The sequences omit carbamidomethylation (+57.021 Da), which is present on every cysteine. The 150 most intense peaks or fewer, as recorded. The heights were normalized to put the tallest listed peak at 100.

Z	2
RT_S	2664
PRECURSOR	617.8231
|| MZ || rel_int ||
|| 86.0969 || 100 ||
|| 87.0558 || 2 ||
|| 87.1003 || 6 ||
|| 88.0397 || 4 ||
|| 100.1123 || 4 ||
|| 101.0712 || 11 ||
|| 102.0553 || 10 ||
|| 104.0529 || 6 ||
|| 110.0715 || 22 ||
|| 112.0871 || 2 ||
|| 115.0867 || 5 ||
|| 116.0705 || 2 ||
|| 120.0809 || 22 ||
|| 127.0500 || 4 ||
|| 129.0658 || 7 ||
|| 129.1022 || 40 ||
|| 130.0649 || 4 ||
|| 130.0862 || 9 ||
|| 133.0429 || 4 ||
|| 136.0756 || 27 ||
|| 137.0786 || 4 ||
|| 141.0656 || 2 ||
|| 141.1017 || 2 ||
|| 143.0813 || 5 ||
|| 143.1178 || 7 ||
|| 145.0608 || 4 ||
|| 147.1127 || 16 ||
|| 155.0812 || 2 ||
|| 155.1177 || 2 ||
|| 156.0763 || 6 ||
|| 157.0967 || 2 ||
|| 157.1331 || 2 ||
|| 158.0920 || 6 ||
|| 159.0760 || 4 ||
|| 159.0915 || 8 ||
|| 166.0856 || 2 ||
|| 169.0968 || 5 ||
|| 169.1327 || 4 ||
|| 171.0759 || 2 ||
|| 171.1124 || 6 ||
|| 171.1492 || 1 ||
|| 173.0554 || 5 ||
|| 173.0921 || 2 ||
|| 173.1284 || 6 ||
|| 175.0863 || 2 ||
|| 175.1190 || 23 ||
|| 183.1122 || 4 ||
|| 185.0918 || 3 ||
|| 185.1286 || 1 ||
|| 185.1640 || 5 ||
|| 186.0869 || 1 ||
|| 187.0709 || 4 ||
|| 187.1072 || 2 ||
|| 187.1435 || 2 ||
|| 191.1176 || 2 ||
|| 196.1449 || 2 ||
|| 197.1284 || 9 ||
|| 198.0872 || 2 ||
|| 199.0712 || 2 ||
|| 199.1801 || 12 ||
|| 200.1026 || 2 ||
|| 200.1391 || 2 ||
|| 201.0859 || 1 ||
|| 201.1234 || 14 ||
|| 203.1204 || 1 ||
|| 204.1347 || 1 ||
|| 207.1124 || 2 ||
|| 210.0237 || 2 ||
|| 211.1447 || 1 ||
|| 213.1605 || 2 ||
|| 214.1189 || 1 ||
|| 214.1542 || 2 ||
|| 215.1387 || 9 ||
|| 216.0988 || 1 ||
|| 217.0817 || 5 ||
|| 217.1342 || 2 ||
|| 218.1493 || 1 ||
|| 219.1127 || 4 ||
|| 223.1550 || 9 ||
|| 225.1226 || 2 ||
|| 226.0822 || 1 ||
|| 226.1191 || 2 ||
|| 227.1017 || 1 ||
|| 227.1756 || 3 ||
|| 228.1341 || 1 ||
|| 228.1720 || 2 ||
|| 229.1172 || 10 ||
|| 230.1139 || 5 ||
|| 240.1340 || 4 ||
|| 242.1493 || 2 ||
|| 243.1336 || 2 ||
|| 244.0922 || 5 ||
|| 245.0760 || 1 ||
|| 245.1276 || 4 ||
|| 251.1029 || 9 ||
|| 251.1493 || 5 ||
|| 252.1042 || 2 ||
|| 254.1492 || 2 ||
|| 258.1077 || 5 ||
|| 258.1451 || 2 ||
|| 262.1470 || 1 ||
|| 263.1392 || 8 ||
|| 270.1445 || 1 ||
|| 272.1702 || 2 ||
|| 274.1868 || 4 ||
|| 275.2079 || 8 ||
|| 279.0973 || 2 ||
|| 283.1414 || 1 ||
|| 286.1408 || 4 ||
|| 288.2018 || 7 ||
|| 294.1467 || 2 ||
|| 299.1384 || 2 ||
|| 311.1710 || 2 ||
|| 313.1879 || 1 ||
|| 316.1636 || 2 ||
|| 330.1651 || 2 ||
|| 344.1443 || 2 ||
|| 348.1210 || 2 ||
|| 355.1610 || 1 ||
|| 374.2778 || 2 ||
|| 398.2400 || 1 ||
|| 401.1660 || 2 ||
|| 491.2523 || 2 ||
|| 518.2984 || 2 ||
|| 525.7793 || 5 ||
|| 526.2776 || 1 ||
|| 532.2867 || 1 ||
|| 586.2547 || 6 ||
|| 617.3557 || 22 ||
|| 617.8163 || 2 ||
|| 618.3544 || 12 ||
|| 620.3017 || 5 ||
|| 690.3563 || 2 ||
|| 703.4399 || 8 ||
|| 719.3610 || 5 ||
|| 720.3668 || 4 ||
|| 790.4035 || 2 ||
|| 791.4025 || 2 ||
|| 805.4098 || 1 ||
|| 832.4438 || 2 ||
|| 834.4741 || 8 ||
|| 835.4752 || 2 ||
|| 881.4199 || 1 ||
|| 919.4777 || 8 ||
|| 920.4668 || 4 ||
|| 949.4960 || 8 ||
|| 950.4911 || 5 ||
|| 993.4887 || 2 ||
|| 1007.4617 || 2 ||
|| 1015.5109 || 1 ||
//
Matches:
- GDLDMSEIVKK | 99%
Chemical formula: C52H91N13O19S
Calculated mass: 1233.6275 Da
Cleavages seen: 7 of 10
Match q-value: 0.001
Protein: ADF-H domain-containing protein (PANT1444_LOCUS8594, A0A7S0HIW0)
Observed mass: 1233.632 Da
Peak labels:
- y1+, 147.11
- y2+, 275.21
- y3+, 374.28
- y6+, 703.44
- y7+, 834.47
- y8+, 949.50
- b2+, 173.06
- b3+, 286.14
- b4+, 401.17
- y1-H2O+, 129.10
- y1-NH3+, 130.09
- a2+, 145.06
- a3+, 258.15
- precursor++, 617.82
- int(SEI), 330.17
- int(DLD), 344.14
- int(MSE), 348.12
- Imm-L/I, 86.10
- Imm-D, 88.04
- Imm-E, 102.06
- Imm-M, 104.05
- Imm-L/I isotope, 87.10
- y7+ isotope, 835.48
- y8+ isotope, 950.49

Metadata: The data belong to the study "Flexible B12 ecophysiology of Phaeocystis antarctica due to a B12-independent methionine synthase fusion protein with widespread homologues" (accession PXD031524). The sample was obtained from Phaeocystis antarctica. Protease: trypsin. Spectra were acquired on Q Exactive.